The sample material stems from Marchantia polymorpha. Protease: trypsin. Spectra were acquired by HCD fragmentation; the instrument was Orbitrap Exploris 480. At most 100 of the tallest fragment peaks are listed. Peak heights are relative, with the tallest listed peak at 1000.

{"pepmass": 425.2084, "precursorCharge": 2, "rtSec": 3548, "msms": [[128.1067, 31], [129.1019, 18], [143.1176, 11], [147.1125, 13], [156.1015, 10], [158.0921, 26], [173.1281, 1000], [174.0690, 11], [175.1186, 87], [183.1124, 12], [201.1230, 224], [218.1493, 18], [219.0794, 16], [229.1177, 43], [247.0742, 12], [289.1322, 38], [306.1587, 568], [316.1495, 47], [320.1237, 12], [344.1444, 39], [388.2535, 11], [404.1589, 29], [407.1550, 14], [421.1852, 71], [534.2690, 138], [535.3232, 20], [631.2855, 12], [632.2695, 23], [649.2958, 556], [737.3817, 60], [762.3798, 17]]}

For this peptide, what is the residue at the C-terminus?
Arginine (R).

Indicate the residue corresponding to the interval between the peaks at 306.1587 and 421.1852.
The difference is 115.0265, which corresponds to aspartate (D), residue mass 115.0269.

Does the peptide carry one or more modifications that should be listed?
The answer is no.

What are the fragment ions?
mz,ion
158.09,y1-NH3
173.13,a2
175.12,y1
183.11,b2-H2O
201.12,b2
219.08,internal-DM-CO
229.12,internal-LD
247.07,internal-DM
289.13,y2-NH3
306.16,y2
316.15,b3
344.14,internal-DID
404.16,y3-NH3
421.19,y3
534.27,y4
631.29,y5-H2O
632.27,y5-NH3
649.30,y5
762.38,y6

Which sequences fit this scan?
SLDIDMR (99%)

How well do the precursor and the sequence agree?
The calculated value is m/z 425.2104, and the resulting error is -4.7 ppm.

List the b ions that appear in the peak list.
b2 and b3.

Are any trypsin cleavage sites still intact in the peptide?
Missed cleavages: none.